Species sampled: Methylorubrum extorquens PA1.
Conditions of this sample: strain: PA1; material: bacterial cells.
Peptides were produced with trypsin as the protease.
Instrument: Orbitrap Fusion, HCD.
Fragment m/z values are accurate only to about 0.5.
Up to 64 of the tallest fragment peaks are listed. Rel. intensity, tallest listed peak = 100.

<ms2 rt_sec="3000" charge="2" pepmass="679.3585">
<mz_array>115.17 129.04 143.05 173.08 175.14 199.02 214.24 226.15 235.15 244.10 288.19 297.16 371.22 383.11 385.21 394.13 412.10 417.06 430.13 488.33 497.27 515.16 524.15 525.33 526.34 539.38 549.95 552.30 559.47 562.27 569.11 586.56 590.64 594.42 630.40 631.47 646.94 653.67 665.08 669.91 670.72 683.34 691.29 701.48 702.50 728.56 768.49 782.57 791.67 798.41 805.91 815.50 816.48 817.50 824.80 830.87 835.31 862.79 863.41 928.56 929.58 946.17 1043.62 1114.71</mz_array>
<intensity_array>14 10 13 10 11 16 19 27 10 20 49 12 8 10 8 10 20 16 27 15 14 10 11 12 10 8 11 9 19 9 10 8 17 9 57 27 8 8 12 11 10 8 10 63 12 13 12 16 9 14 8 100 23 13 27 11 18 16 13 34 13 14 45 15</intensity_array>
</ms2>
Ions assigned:
- y1 +R, 175.14
- y2 +I, 288.19
- y4 +AE, 488.33
- y5 +A, 559.47
- y6 +A, 630.40
- y7 +A, 701.48
- y8 +N, 815.50
- y9 +L, 928.56
- y10 +D, 1043.62
- y11 +A, 1114.71
- b2 +AA, 143.05
- b3 +T, 244.10
- b5 +AD, 430.13
- b8 +LNA, 728.56
- y8-NH3, 798.41
- b3-H2O, 226.15
- b4-H2O, 297.16
- b5-H2O, 412.10
- b6-H2O, 525.33
- a2, 115.17
- y6 13C, 631.47
- y7 13C, 702.50
- y8 13C, 816.48
- y9 13C, 929.58
Putative peptide: AATADLNAAAAEIR
How sure: almost certain
Not ruled out: none
Formula: C56H96N18O21 | Theoretical neutral mass: 1356.6997 Da | Matched intensity: 58% | Bonds covered: 11 of 13 | Protein's organism: Methylorubrum extorquens | Neutral mass: 1356.702 Da